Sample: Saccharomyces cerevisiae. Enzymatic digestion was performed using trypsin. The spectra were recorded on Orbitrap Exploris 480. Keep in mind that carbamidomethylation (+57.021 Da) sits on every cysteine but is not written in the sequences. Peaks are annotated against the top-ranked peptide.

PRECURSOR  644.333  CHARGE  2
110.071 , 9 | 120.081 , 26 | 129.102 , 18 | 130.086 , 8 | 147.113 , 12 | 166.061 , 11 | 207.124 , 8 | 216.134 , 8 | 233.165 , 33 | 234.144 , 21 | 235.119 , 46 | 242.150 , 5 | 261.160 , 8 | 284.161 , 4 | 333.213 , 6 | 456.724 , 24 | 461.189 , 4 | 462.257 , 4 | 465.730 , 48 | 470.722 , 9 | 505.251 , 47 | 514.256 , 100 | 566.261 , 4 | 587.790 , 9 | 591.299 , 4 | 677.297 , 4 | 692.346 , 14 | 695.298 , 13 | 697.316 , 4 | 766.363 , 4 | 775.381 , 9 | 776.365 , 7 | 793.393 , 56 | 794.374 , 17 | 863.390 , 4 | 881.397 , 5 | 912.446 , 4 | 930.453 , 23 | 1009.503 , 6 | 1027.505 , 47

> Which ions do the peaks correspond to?
147.113 is y1 +K | 234.144 is y2 +S | 333.213 is y3 +V | 462.257 is y4 +E | 591.299 is y5 +E | 692.346 is y6 +T | 793.393 is y7 +T | 930.453 is y8 +H | 465.730 is y8++ | 1027.505 is y9 +P | 514.256 is y9++ | 587.790 is y10++ +F | 261.160 is b2 +LF | 129.102 is y1-H2O | 130.086 is y1-NH3 | 216.134 is y2-H2O | 775.381 is y7-H2O | 776.365 is y7-NH3 | 912.446 is y8-H2O | 456.724 is y8-H2O++ | 1009.503 is y9-H2O | 505.251 is y9-H2O++ | 233.165 is a2 | 207.124 is internal PH-CO | 235.119 is internal PH | 461.189 is internal TTEE | 695.298 is internal PHTTEE | 110.071 is H immonium | 120.081 is F immonium

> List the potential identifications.
LFPHTTEEVSK
Probability correct: 0.99

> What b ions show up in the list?
b2.

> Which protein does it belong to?
D-lactate dehydrogenase [cytochrome] 1, mitochondrial (DLD1, P32891), residues 155 to 165.

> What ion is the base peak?
m/z 514.256 represents y9++, namely the last 9 residues (PHTTEEVSK), charge 2+.